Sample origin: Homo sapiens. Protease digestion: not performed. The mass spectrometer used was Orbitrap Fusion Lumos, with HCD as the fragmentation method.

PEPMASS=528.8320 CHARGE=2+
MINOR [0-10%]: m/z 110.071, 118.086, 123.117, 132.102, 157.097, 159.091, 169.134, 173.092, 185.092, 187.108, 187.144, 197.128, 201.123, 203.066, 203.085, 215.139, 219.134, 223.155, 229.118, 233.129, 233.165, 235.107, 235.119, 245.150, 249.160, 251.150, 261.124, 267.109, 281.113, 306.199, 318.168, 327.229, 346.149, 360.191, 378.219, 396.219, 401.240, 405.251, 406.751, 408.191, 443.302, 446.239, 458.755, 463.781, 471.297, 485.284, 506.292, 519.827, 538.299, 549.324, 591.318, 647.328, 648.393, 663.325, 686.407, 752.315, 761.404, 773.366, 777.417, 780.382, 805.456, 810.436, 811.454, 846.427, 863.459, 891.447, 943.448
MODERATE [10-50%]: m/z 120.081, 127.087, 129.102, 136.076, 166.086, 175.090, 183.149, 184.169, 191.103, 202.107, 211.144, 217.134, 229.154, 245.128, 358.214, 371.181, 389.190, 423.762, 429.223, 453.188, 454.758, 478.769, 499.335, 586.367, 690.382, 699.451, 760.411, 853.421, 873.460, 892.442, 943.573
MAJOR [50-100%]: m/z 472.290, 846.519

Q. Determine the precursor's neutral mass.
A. 1055.649 Da = 2 × (m/z − 1.00728).

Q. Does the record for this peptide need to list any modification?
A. None.

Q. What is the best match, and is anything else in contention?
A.
1. LPFLSPRKV	secure, 99%

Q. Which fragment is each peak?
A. 472.290 y8++, 846.519 y7+, 699.451 y6+, 120.081 immonium F, 586.367 y5+, 183.149 a2+, 211.144 b2+, 358.214 b3+, 943.573 y8+, 499.335 y4+, 423.762 y7++, 229.154 y2-NH3+, 519.827 precursor-H2O++, 471.297 b4+, 118.086 y1+, 443.302 a4+, 463.781 y8-NH3++
Probably co-isolated: KYIEGVSDF [z=2] - 166.086 y1+, 281.113 y2+, 405.251 b3+, 591.318 b5+, 690.382 b6+, 777.417 b7+, 892.442 b8+